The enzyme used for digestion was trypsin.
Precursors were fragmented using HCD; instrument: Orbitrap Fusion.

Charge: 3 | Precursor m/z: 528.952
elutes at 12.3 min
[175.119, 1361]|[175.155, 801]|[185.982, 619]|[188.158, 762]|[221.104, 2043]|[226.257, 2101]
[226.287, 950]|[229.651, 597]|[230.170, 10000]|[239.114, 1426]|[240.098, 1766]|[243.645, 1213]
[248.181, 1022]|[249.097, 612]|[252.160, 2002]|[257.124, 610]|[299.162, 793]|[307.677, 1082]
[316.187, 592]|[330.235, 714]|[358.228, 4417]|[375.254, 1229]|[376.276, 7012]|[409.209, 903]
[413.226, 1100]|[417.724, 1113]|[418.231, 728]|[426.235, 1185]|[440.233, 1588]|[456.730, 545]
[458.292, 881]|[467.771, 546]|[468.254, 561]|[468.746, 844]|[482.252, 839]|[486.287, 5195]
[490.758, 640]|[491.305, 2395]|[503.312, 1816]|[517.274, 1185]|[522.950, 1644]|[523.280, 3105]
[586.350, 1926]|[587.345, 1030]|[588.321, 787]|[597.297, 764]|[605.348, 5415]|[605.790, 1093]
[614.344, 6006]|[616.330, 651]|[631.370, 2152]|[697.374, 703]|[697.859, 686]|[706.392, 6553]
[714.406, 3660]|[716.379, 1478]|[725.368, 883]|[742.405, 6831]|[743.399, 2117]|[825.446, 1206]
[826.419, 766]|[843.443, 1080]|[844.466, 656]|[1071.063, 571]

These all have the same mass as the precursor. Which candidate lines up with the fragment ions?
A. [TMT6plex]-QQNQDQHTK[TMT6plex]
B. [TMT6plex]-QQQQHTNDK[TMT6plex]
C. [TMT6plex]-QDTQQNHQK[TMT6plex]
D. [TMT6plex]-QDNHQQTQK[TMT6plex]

Answer: B ([TMT6plex]-QQQQHTNDK[TMT6plex]).

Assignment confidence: very high
Interpreted peaks:
whole tag: 230.170
y1: 376.276
b4: 742.405
y4: 706.392
b3: 614.344
y3: 605.348
b2: 486.287
b1: 358.228
a4: 714.406
precursor-NH3(3+): 523.280
y2: 491.305
HT-H2O internal: 221.104
a3: 586.350
precursor-H2O(3+): 522.950
b5(2+): 440.233
HT internal: 239.114
y5-H2O: 825.446
y5-H2O(2+): 413.226
y5: 843.443
a2: 458.292
y3-NH3: 588.321
y5-NH3: 826.419
a1: 330.235
b6(2+): 490.758
QQ internal: 257.124